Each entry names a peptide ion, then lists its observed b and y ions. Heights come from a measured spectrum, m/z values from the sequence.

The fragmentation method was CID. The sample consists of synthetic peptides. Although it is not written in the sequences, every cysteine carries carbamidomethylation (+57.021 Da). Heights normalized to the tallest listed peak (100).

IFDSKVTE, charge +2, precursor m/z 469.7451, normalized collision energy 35
[
148.060: 3 = y1
249.108: 4 = y2
261.160: 32 = b2
339.669: 4 = y6++
376.187: 12 = b3
396.219: 2 = b7++
413.203: 6 = y7++
476.271: 1 = y4
563.304: 9 = y5
591.314: 1 = b5
678.330: 100 = y6
690.382: 4 = b6
791.430: 7 = b7
825.399: 14 = y7
]

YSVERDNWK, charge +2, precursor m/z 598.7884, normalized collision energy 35
[
251.103: 8 = b2
333.192: 17 = y2
350.171: 1 = b3
359.685: 2 = y5++
424.206: 2 = y6++
432.696: 1 = b7++
447.235: 56 = y3
473.741: 30 = y7++
479.214: 5 = b4
517.257: 50 = y8++
525.736: 6 = b8++
562.262: 7 = y4
635.315: 10 = b5
718.363: 27 = y5
750.342: 100 = b6
847.406: 24 = y6
864.385: 45 = b7
946.474: 18 = y7
1033.506: 13 = y8
1050.464: 84 = b8
]

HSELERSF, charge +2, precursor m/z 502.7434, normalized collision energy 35
[
225.098: 46 = b2
354.141: 8 = b3
376.688: 15 = b6++
409.219: 15 = y3
420.204: 38 = b7++
467.225: 15 = b4
538.262: 15 = y4
651.346: 38 = y5
780.389: 77 = y6
867.421: 100 = y7
]